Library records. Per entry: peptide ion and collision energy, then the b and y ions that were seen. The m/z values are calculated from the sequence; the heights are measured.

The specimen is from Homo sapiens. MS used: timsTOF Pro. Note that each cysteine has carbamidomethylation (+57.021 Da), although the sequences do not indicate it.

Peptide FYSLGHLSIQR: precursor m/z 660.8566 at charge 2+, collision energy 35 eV
    503.2936:100 = y4
    810.4581:51 = y7
    616.3777:44 = y5
    1010.5742:40 = y9
    311.1390:38 = b2
    753.4366:33 = y6
    923.5421:31 = y8
    398.1711:24 = b3
    568.2766:24 = b5
    416.2616:23 = y3
    511.2551:10 = b4
    818.4196:10 = b7
    705.3355:10 = b6
    905.4516:9 = b8
    303.1775:5 = y2
    1173.6375:4 = y10

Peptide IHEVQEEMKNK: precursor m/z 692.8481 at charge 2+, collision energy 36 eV
    389.2507:100 = y3
    778.3763:73 = y6
    251.1503:57 = b2
    906.4349:49 = y7
    261.1557:39 = y2
    1134.5459:15 = y9

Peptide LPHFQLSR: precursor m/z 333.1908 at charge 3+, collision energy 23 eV
    650.3621:100 = y5
    262.1510:33 = y2
    503.2936:28 = y4
    394.2141:23 = y6(2+)
    348.2030:8 = b3
    495.2714:3 = b4
    375.2350:3 = y3
    787.4210:3 = y6

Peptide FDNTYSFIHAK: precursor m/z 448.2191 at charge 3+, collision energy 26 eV
    355.2088:100 = y3
    468.2929:76 = y4
    615.3613:29 = y5
    702.3933:29 = y6
    966.5043:26 = y8
    377.1456:14 = b3
    865.4567:12 = y7

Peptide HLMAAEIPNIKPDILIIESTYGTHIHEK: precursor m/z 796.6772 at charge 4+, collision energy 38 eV
    526.2984:100 = y4
    766.3916:86 = b7
    653.3076:63 = b6
    707.8517:61 = y12(2+)
    413.2143:60 = y3
    764.3937:58 = y13(2+)
    1209.6550:58 = y21(2+)
    251.1503:56 = b2
    821.4265:56 = y7
    545.7893:51 = b10(2+)
    524.2650:48 = b5
    764.4050:48 = y6
    820.9358:47 = y14(2+)
    828.9608:40 = b15(2+)
    715.8766:38 = b13(2+)
    586.7884:37 = y10(2+)
    453.2278:36 = b4
    492.7485:36 = y8(2+)
    772.4187:36 = b14(2+)
    651.3097:32 = y11(2+)
    885.5027:31 = b16(2+)
    934.9913:31 = y16(2+)
    1090.5714:30 = b10
    942.0448:30 = b17(2+)
    1104.1072:29 = y19(2+)
    977.4873:28 = b9
    1301.6121:26 = y11
    276.1554:25 = y2
    1172.5695:24 = y10
    543.2723:23 = y9(2+)
    1085.5375:22 = y9
    1047.5652:18 = y18(2+)
    1261.1721:18 = b23(2+)
    1050.0822:16 = b19(2+)
    1210.6483:16 = b22(2+)
    1414.6962:16 = y12
    663.3573:15 = y5
    1006.5661:15 = b18(2+)
    382.1907:13 = b3
    877.4778:10 = y15(2+)
    983.5176:7 = y17(2+)
    984.4897:7 = y8

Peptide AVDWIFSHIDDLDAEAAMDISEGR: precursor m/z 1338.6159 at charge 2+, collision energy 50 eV
    561.2991:100 = y5
    1069.5465:92 = b9
    585.3031:80 = b5
    878.4036:78 = y8
    472.2191:77 = b4
    448.2150:67 = y4
    949.4407:67 = y9
    1149.5205:57 = y11
    1184.5735:47 = b10
    819.4036:45 = b7
    286.1397:37 = b3
    732.3715:18 = b6
    1607.6853:17 = y15

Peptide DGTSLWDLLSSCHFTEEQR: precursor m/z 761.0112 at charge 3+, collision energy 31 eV
    1004.4651:100 = y16(2+)
    640.7698:86 = y10(2+)
    904.4070:73 = y14(2+)
    597.2538:68 = y9(2+)
    753.8539:60 = y12(2+)
    474.2195:58 = b5
    775.3257:56 = b7
    960.9491:54 = y15(2+)
    811.3674:50 = y13(2+)
    361.1354:43 = b4
    946.4377:35 = y7
    561.2627:29 = y4
    697.3119:29 = y11(2+)
    432.2201:27 = y3
    888.4098:24 = b8
    303.1775:22 = y2
    1106.4684:22 = y8
    553.7378:19 = y8(2+)
    662.3104:18 = y5
    473.7225:18 = y7(2+)
    1054.9889:18 = y17(2+)
    274.1034:16 = b3
    1083.4996:8 = y18(2+)
    1193.5004:8 = y9
    660.2988:8 = b6
    809.3788:8 = y6

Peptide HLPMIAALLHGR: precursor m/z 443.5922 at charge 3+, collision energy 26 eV
    592.3276:100 = b5
    482.2834:96 = y4
    595.3674:91 = y5
    425.7665:75 = y8(2+)
    666.4045:70 = y6
    251.1503:67 = b2
    479.2435:67 = b4
    737.4417:65 = y7
    369.1993:57 = y3
    596.3552:53 = y11(2+)
    981.5662:27 = y9
    663.3647:14 = b6
    734.4018:14 = b7
    850.5258:14 = y8